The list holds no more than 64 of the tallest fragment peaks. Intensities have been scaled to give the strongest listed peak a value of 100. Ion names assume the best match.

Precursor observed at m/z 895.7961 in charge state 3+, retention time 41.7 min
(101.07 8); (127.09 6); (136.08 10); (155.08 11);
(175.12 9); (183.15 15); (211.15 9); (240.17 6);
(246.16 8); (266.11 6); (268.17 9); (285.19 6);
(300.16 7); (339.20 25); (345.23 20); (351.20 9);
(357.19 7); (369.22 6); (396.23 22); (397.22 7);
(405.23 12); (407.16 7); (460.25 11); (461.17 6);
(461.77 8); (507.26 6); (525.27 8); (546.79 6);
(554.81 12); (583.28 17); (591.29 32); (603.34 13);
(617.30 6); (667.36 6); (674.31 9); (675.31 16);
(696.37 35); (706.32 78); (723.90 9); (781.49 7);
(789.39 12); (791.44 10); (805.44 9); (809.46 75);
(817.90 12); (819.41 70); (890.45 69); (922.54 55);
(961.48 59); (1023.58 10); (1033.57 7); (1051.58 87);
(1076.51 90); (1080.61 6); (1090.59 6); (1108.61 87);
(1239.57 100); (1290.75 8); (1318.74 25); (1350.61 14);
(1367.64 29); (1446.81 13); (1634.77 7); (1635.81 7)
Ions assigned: 175.12 [y(1)], 246.16 [y(2)], 345.23 [y(3)], 460.25 [y(4)], 591.29 [y(5)], 706.32 [y(6)], 819.41 [y(7)], 890.45 [y(8)], 961.48 [y(9)], 1076.51 [y(10)], 1239.57 [y(11)], 1367.64 [y(12)], 789.39 [y(14) 2+], 817.90 [y(15) 2+], 357.19 [b(3)], 583.28 [b(5)], 696.37 [b(6)], 809.46 [b(7)], 405.23 [b(7) 2+], 922.54 [b(8)], 461.77 [b(8) 2+], 1051.58 [b(9)], 1108.61 [b(10)], 554.81 [b(10) 2+], 603.34 [b(11) 2+], 1318.74 [b(12)], 1446.81 [b(13)], 723.90 [b(13) 2+], 805.44 [b(14) 2+], 1350.61 [y(12)-NH3], 675.31 [y(12)-H2O 2+], 791.44 [b(7)-H2O], 396.23 [b(7)-H2O 2+], 1033.57 [b(9)-H2O], 1090.59 [b(10)-H2O], 1023.58 [a(9)], 1080.61 [a(10)], 1290.75 [a(12)], 127.09 [GP-CO internal], 155.08 [GP internal], 183.15 [PL-CO internal], 211.15 [PL internal], 268.17 [GPL internal], 300.16 [LEG internal], 339.20 [PLQ internal], 407.16 [QYD internal], 461.17 [DMDV internal], 617.30 [PLQYD internal], 101.07 [imm. Q], 136.08 [imm. Y]
Peptide: ERAPELLLEGPLQYDAAIDMDVAR
Reliability: 0.99
Molecular formula: C117H189N31O39S
Error: +6.9 ppm
Matched intensity: 93%
From protein: Phosphate acetyltransferase (pta, Q726S7)
Location: 601-624
Protein's organism: Nitratidesulfovibrio vulgaris
Measured neutral mass: 2684.366 Da

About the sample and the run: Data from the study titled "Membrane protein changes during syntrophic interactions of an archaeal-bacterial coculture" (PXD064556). The study's record names Nitratidesulfovibrio vulgaris str. Hildenborough and Methanococcus maripaludis S2. Conditions of this sample: material: whole cells; medium: CCMA medium, anaerobic, 37 °C; time: stationary phase. Protease for the digest: trypsin. Recorded with HCD fragmentation (instrument: Orbitrap Exploris 480).